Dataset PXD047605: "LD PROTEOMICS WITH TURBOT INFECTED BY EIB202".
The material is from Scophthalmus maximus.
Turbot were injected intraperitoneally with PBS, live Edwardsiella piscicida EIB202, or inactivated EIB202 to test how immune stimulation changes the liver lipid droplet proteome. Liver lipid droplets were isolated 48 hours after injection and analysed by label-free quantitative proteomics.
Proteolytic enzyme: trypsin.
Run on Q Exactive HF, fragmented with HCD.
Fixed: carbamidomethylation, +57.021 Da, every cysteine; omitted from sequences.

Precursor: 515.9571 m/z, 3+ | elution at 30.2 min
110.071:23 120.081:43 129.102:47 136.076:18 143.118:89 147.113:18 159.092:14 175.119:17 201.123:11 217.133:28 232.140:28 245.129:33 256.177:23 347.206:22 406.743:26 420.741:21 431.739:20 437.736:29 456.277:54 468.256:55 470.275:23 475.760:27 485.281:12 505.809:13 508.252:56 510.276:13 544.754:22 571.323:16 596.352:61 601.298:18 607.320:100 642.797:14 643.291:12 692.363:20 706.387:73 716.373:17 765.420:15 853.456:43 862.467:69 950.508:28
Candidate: RVPDKPFVVFEGR, probability 0.99
Monoisotopic mass: 1544.8463 Da; Precursor mass error: +2.0 ppm; Matched intensity: 55%; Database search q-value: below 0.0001; Stretches of unproven order: R1-V2, P3-D4, F10-E11
Peak annotations: y5+ = 607.320, y6+ = 706.387, b5+ = 596.352, y4+ = 508.252, b4+ = 468.256, b2-NH3++ = 120.081, y7+ = 853.456, int(PF) = 245.129, y8+ = 950.508, int(PF-CO) = 217.133, y2+ = 232.140, y8++ = 475.760, b2+ = 256.177, b8++ = 470.275, b6++ = 347.206, b7++ = 420.741, y1+ = 175.119, precursor-NH3+++ = 510.276